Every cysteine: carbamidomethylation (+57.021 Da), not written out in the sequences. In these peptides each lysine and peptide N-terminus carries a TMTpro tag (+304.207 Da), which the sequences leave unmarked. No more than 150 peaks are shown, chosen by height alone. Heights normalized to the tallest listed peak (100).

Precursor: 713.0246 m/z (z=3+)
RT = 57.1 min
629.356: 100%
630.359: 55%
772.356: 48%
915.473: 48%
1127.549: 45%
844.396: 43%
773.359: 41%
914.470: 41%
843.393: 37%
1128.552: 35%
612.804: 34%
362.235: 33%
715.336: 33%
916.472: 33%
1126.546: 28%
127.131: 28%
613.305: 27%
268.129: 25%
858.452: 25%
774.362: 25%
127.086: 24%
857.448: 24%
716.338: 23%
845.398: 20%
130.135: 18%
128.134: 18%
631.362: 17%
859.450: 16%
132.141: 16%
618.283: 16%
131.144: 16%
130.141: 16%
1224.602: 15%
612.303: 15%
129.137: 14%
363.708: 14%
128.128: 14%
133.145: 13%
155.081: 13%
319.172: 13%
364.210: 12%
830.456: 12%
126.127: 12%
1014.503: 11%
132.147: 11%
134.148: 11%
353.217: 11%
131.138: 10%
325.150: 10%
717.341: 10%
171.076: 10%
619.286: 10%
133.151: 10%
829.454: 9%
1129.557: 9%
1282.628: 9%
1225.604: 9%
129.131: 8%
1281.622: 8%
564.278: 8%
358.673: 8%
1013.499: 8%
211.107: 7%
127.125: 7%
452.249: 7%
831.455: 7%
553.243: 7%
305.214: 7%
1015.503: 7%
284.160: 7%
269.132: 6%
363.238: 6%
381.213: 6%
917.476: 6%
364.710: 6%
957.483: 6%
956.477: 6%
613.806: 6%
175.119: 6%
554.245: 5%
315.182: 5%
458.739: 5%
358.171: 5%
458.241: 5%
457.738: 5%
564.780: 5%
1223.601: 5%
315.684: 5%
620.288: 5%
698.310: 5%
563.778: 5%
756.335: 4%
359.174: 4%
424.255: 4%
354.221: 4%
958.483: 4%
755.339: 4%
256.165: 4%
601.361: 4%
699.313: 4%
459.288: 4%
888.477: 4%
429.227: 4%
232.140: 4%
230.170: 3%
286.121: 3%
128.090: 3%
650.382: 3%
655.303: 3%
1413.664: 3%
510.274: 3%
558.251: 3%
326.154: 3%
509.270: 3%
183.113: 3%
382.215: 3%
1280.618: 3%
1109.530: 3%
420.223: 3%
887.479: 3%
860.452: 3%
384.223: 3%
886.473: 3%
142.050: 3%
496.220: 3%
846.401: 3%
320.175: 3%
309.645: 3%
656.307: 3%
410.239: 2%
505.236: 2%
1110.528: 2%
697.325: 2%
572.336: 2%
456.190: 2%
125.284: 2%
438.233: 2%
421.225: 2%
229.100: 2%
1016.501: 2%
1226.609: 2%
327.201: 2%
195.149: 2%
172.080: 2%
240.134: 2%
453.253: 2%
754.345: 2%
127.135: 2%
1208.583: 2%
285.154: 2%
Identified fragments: y_1 at 175.119 | y_2 at 232.140 | y_3 at 319.172 | y_5 at 505.236 | y_6 at 618.283 | y_6 2+ at 309.645 | y_7 at 715.336 | y_7 2+ at 358.171 | y_8 at 772.356 | y_9 at 843.393 | y_10 at 956.477 | y_11 at 1013.499 | y_12 at 1126.546 | y_12 2+ at 563.778 | y_13 at 1223.601 | y_13 2+ at 612.303 | y_14 at 1280.618 | b_1 at 362.235 | b_2 at 459.288 | b_3 at 572.336 | b_4 at 629.356 | b_6 at 857.448 | b_7 at 914.470 | y_7-H2O at 697.325 | y_7-NH3 at 698.310 | y_8-H2O at 754.345 | a_4 at 601.361 | a_6 at 829.454 | a_7 at 886.473 | internal GP-CO at 127.086 | internal GP at 155.081 | internal P[Oxidation]G at 171.076 | internal PP[Oxidation]-CO at 183.113 | internal PP[Oxidation] at 211.107 | internal PM at 229.100 | internal PP[Oxidation]G at 268.129 | internal P[Oxidation]GL at 284.160 | internal GPM at 286.121 | internal GPP[Oxidation]G at 325.150 | internal PP[Oxidation]GL at 381.213 | internal PP[Oxidation]GLA at 452.249 | internal P[Oxidation]GPMG at 456.190 | internal PP[Oxidation]GPM at 496.220 | internal PP[Oxidation]GLAG at 509.270 | internal PP[Oxidation]GPMG at 553.243 | cleaved tag at 305.214 | tag reporter at 126.127 | tag reporter at 127.125 | tag reporter at 127.131 | tag reporter at 127.135 | tag reporter at 128.128 | tag reporter at 128.134 | tag reporter at 129.131 | tag reporter at 129.137 | tag reporter at 130.135 | tag reporter at 130.141 | tag reporter at 131.138 | tag reporter at 131.144 | tag reporter at 132.141 | tag reporter at 132.147 | tag reporter at 133.145 | tag reporter at 133.151 | tag reporter at 134.148 | internal P[Oxidation]G isotope at 172.080 | internal PP[Oxidation]G isotope at 269.132 | y_3 isotope at 320.175 | internal GPP[Oxidation]G isotope at 326.154 | b_1 isotope at 363.238 | internal PP[Oxidation]GL isotope at 382.215 | internal PP[Oxidation]GLA isotope at 453.253 | y_6 isotope at 619.286 | y_6 2nd isotope at 620.288 | b_4 isotope at 630.359 | b_4 2nd isotope at 631.362 | y_7-NH3 isotope at 699.313 | y_7 isotope at 716.338 | y_7 2nd isotope at 717.341 | y_8 isotope at 773.359 | y_8 2nd isotope at 774.362 | b_6 isotope at 858.452 | b_6 2nd isotope at 859.450 | b_6 3rd isotope at 860.452 | a_7 isotope at 887.479 | b_7 isotope at 915.473 | b_7 2nd isotope at 916.472 | b_7 3rd isotope at 917.476 | y_10 isotope at 957.483 | y_10 2nd isotope at 958.483
Top candidate: GPP[Oxidation]GPMGPP[Oxidation]GLAGPP[Oxidation]GESGR
Match confidence: 0.75
Precursor neutral mass: 2136.052 Da

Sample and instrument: This one is from Homo sapiens. Proteins were subjected to digestion with trypsin. Peptides were fragmented with HCD and the spectra were recorded on Orbitrap Exploris 480.